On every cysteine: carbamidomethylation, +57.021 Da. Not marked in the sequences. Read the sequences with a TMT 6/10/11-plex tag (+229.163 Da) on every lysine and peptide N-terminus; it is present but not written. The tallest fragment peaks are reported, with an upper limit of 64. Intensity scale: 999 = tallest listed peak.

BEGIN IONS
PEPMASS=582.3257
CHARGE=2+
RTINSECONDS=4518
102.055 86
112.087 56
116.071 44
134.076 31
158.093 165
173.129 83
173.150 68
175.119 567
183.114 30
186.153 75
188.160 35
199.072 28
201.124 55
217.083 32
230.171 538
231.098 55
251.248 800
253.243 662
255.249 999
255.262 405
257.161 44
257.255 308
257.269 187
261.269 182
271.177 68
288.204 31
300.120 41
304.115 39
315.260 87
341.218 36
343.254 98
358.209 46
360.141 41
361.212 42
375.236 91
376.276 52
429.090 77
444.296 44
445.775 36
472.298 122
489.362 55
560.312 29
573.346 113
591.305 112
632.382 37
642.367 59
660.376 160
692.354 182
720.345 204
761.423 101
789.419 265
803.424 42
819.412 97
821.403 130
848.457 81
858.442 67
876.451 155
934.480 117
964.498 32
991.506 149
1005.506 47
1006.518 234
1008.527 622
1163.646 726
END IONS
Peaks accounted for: y1 (175.119) | y2 (288.204) | y3 (375.236) | y5 (591.305) | y6 (692.354) | y7 (821.403) | b1 (343.254) | b2 (472.298) | b3 (573.346) | b4 (660.376) | b5 (789.419) | b6 (876.451) | y1-NH3 (158.093) | y2-NH3 (271.177) | y3-NH3 (358.209) | b4-H2O (642.367) | b6-H2O (858.442) | a1 (315.260) | a2 (444.296) | a4 (632.382) | a5 (761.423) | a6 (848.457) | parent (1163.646) | int SES (304.115) | imm(E) (102.055) | imm(R-NH3) (112.087) | tag ion (230.171)
Match: LETSESLR [0.99]
Modifications: only the fixed ones
Chemical formula: C46[13C]4H87N12[15N]O18
Theoretical neutral mass: 1162.6397 Da
Precursor mass error: -2.4 ppm
Bond coverage: 7 of 7
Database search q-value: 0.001
Species: Cyprinodon variegatus
Residues whose order the peaks leave open: none

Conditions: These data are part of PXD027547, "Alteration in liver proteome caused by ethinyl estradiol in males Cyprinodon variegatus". organism=Cyprinodon variegatus. Proteins were cut into peptides with trypsin. Mass spectrometer used: LTQ Orbitrap Elite.